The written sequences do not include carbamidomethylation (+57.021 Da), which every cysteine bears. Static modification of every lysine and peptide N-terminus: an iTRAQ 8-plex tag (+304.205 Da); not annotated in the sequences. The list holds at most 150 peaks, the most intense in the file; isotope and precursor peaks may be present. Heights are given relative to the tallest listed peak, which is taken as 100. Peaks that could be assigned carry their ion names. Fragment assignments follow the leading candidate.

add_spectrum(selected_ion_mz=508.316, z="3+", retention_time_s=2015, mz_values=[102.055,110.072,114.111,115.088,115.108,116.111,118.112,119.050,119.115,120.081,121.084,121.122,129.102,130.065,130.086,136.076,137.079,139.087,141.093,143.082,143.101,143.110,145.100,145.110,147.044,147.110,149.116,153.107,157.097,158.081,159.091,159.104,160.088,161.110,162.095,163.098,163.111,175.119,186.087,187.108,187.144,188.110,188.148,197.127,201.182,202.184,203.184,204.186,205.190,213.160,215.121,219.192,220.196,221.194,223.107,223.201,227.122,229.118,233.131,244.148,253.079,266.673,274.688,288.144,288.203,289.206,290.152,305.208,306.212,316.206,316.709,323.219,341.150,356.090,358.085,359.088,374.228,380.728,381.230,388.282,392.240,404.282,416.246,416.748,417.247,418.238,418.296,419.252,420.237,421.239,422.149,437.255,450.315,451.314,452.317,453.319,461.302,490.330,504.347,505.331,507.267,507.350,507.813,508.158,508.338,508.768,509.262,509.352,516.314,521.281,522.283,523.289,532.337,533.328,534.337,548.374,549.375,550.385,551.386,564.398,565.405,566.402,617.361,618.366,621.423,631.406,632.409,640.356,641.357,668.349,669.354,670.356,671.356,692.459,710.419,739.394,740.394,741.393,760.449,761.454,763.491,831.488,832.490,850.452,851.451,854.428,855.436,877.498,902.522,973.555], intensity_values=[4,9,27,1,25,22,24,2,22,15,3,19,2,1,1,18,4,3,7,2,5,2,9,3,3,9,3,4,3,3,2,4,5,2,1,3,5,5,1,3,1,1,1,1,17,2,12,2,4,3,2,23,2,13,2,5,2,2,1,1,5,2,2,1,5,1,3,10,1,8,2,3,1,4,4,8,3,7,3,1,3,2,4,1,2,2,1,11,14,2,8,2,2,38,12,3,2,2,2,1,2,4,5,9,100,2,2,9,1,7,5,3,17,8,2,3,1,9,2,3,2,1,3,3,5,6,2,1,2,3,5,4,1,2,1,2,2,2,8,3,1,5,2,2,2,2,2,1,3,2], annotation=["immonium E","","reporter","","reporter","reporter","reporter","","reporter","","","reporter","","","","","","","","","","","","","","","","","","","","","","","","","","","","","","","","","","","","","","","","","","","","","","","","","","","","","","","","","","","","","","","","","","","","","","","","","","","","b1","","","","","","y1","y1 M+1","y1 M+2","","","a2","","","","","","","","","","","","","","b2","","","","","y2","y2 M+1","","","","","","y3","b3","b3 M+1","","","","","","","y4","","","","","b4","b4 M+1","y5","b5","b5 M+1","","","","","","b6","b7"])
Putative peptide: NIVEAAAVK (99%)
Modified residues: only the fixed ones
Calculated monoisotopic mass: 1521.9340 Da
Matched intensity: 33%
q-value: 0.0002

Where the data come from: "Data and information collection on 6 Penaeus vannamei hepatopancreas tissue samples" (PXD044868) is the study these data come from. This sample is of Penaeus vannamei origin. The sample: material: hepatopancreas; treatment: white spot syndrome virus infection; time: 12 h post infection. Proteins were cut into peptides with trypsin. Instrument used: Q Exactive HF.